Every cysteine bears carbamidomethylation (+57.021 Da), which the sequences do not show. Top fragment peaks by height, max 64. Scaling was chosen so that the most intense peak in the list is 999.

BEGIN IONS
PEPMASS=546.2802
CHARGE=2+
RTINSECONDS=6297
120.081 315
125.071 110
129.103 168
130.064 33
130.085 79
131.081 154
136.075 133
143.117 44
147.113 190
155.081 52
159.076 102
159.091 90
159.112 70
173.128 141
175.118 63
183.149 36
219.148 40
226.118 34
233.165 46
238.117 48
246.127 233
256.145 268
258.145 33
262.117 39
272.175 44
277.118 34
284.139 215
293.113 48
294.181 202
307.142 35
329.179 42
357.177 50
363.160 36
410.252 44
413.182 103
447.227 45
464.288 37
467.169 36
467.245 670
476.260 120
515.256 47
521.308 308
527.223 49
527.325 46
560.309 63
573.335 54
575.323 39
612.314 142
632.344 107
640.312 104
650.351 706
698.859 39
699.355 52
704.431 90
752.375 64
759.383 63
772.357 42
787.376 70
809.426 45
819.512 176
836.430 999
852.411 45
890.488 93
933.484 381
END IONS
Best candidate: GTPWEGGLFK - 99%
Calculated monoisotopic mass: 1090.5447 Da
Error: +1.0 ppm
Share of listed intensity explained: 66%
Protein's organism: Homo sapiens
Order not shown by the fragments: G1-T2, G7-L8
Matched peaks: y7 836.430, y6 650.351, y8++ 467.245, y8 933.484, imm. F 120.081, y5 521.308, internal-PW-CO 256.145, internal-PW 284.139, y2 294.181, y1 147.113, y1-H2O 129.103, a2 131.081, y6-H2O 632.344, internal-PWEGGL 640.312, internal-PWE 413.182, b2 159.076, imm. W 159.091, y1-NH3 130.085, internal-EGGL 357.177, internal-PWEGG 527.223, b3-H2O 238.117, y4 464.288

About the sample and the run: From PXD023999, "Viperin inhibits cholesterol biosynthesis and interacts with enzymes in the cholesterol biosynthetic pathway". The specimen is from Homo sapiens. Recorded for this sample: strain: HEK293T; material: cells; genotype: 3x-FLAG empty vector; treatment: anti-FLAG pull-down; extract: anti-FLAG immunoprecipitation. Cleaved with trypsin. Which instrument and fragmentation? Orbitrap Fusion and HCD.